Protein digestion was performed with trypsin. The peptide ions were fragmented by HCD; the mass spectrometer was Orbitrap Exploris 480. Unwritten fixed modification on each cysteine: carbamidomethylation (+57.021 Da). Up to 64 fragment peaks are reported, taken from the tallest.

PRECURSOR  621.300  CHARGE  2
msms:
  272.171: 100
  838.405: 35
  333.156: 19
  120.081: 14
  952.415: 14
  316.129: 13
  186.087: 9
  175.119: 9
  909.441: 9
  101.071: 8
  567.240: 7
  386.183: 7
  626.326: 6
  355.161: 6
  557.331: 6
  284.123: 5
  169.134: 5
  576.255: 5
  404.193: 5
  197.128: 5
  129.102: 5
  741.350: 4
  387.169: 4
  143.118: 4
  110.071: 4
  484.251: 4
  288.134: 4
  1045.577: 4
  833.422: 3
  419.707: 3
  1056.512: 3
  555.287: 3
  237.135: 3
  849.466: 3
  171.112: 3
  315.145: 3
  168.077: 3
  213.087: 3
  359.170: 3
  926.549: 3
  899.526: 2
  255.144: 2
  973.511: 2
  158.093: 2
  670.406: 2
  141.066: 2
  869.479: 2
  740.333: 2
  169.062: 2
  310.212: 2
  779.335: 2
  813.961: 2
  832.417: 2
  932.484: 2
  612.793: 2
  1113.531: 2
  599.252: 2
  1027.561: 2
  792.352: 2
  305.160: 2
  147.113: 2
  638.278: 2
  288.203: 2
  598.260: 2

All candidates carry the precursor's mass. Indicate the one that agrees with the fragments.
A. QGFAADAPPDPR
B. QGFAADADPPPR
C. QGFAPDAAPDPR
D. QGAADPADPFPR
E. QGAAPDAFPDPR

Option C, QGFAPDAAPDPR.

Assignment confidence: high
Annotated peaks: 101.071 a1; 120.081 imm. F; 158.093 a2; 168.077 b2-H2O; 169.062 b2-NH3; 175.119 y1; 186.087 b2; 213.087 PD internal; 255.144 y2-NH3; 272.171 y2; 284.123 APD internal; 305.160 a3; 315.145 b3-H2O; 316.129 b3-NH3; 333.156 b3; 355.161 APDA internal; 386.183 b4-H2O; 387.169 b4-NH3; 404.193 b4; 419.707 y8^2+; 484.251 y4; 555.287 y5; 567.240 PDAAPD internal; 598.260 b6-H2O; 599.252 b6-NH3; 626.326 y6; 740.333 b8-H2O; 741.350 y7; 838.405 y8; 909.441 y9; 952.415 b10-H2O; 1056.512 y10; 1113.531 y11